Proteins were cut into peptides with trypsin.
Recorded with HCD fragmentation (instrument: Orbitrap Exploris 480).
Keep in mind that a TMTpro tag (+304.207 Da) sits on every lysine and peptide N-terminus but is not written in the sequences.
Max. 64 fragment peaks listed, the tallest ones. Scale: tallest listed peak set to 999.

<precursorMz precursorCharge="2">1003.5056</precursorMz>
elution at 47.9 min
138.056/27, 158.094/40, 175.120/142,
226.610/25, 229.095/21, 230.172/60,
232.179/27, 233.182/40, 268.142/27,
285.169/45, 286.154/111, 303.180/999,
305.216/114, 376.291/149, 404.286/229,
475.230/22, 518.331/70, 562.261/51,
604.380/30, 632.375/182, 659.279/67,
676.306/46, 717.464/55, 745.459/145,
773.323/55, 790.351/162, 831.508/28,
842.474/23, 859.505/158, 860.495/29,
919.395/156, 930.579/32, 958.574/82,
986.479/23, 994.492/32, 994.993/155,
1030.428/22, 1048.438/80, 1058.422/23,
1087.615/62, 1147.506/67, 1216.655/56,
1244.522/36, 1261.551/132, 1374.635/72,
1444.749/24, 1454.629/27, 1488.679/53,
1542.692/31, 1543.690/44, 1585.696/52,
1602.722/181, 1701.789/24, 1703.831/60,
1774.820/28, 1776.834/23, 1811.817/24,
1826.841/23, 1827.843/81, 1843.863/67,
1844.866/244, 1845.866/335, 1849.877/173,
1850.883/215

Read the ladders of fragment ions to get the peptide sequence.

The precursor, m/z 1003.5056 with charge state 2+, has neutral mass 2004.997 Da.

y ladder, starting at 19.018 for water plus a proton, read from the C-terminus:
y1 175.120: +156.102 = R
y2 303.180: +128.060 = Q
y4 475.230: +172.050 = tentatively D + G, order unknown
y5 562.261: +87.031 = S
y6 676.306: +114.045 = N
y7 790.351: +114.045 = N
y8 919.395: +129.044 = E
y9 1048.438: +129.043 = E
y10 1147.506: +99.068 = V
y11 1261.551: +114.045 = N
y12 1374.635: +113.084 = L/I
y13 1488.679: +114.044 = N
y14 1602.722: +114.043 = N
Gap from the last y ion to MH+: 403.28 = V with the terminal +304.21

b-ion series, N-terminus onward, starting at 1.007 (a proton):
b1 404.286: +403.279 = V with the terminal +304.21
b2 518.331: +114.045 = N
b3 632.375: +114.044 = N
b4 745.459: +113.084 = L/I
b5 859.505: +114.046 = N
b6 958.574: +99.069 = V
b7 1087.615: +129.041 = E
b8 1216.655: +129.040 = E
b10 1444.749: +228.094 = tentatively D + L/I, or E + V, or M + P, or N + N, order unknown
b? 1703.831: +259.082 = tentatively M + Q, order unknown
Difference between MH+ less water and the last b ion: 284.16 = tentatively Q + R, order unknown

These steps get as far as VNNLNVEENNS(172.050 Da)QR, leaving the gaps open. Leu and Ile weigh the same, so both are written L.

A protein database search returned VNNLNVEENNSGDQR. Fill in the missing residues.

172.050 Da is GD, whose residues add up to 172.048.
Its calculated mass is 2004.979 Da, and the precursor gives 2004.997.

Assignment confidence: confident
Annotated peaks: 175.120 is y1, 303.180 is y2, 475.230 is y4, 562.261 is y5, 676.306 is y6, 790.351 is y7, 919.395 is y8, 1048.438 is y9, 1147.506 is y10, 1261.551 is y11, 1374.635 is y12, 1488.679 is y13, 1602.722 is y14, 404.286 is b1, 518.331 is b2, 632.375 is b3, 745.459 is b4, 859.505 is b5, 958.574 is b6, 1087.615 is b7, 1216.655 is b8, 1444.749 is b10, 1703.831 is b13, 158.094 is y1-NH3, 285.169 is y2-H2O, 286.154 is y2-NH3, 659.279 is y6-NH3, 773.323 is y7-NH3, 1030.428 is y9-H2O, 1244.522 is y11-NH3, 1585.696 is y14-NH3, 842.474 is b5-NH3, 376.291 is a1, 604.380 is a3, 717.464 is a4, 831.508 is a5, 930.579 is a6, 994.492 is prec-H2O 2+, 994.993 is prec-NH3 2+, 229.095 is internal NN, 305.216 is whole tag